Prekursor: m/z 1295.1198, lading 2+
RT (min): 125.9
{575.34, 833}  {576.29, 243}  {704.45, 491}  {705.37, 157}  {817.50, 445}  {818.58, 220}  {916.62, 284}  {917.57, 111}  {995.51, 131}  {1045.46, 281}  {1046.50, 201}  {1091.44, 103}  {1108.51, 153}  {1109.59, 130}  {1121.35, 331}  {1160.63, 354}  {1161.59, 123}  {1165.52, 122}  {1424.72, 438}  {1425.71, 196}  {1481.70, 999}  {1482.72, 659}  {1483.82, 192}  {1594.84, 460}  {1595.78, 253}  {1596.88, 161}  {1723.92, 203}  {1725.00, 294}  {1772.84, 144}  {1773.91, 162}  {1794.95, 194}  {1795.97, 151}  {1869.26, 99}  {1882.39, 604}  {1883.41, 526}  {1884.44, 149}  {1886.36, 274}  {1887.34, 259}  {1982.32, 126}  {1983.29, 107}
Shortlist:
* FSNPYVSAELGYTDEVIEPAMTR | 99%
Elemental formula: C115H173N27O39S
Theoretical neutral mass: 2588.2105 Da
Intensity explained: 75%
Bond coverage: 12 of 22
Peak labels:
575.34  y5+
576.29  y5+ isotope
704.45  y6+
705.37  y6+ isotope
817.50  y7+
818.58  y7+ isotope
916.62  y8+
917.57  y8+ isotope
995.51  b9+
1045.46  y9+
1046.50  y9+ isotope
1091.44  b10-NH3+
1108.51  b10+
1109.59  b10+ isotope
1121.35  y20++
1160.63  y10+
1161.59  y10+ isotope
1165.52  b11+
1424.72  y12+
1425.71  y12+ isotope
1481.70  y13+
1482.72  y13+ isotope
1594.84  y14+
1595.78  y14+ isotope
1723.92  y15+
1772.84  b16+
1773.91  b16+ isotope
1794.95  y16+
1795.97  y16+ isotope

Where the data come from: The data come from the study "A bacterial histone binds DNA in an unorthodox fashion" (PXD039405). The sample: organism: Bdellovibrio bacteriovorus; material: cells; extract: sucrose gradient top fraction (soluble cytosolic proteins); method: LTQ Orbitrap Velos, CID, 120 min stepped gradient. Proteins were digested with trypsin. Fragmentation | CID. MS2 resolution: low (0.5 m/z tolerance).